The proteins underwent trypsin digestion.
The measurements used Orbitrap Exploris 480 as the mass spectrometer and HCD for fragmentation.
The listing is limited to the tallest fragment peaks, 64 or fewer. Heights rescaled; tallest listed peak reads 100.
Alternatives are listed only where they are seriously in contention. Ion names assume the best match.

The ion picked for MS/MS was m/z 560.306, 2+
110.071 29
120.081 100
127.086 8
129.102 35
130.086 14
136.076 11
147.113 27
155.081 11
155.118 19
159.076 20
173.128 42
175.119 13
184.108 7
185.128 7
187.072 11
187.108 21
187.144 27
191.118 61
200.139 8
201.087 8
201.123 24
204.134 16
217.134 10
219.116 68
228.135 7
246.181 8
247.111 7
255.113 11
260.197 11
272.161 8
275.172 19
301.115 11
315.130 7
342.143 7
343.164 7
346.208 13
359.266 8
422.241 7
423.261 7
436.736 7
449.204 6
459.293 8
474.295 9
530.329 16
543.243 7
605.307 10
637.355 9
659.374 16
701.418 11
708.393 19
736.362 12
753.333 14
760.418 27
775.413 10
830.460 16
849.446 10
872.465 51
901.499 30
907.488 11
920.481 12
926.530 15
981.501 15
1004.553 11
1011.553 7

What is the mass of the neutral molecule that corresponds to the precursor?
From (m/z − 1.00728) × 2 we get 1118.597 Da.

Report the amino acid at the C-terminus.
Lysine, written K.

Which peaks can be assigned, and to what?
y1 (147.11); y2 (246.18); y3 (359.27); y4 (474.30); y6 (701.42); y7 (830.46); y8 (901.50); b2 (219.12); y1-H2O (129.10); y1-NH3 (130.09); a2 (191.12); internal AEN (315.13); internal NID (343.16); imm F (120.08)

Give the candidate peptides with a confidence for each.
AFAENIDLVK (0.99)
Probable co-eluting peptide: NPFTEALAAGK (2+), giving y2 (204.13); y3 (275.17); y4 (346.21); y5 (459.29); y6 (530.33); y7 (659.37); y8 (760.42); y9 (907.49)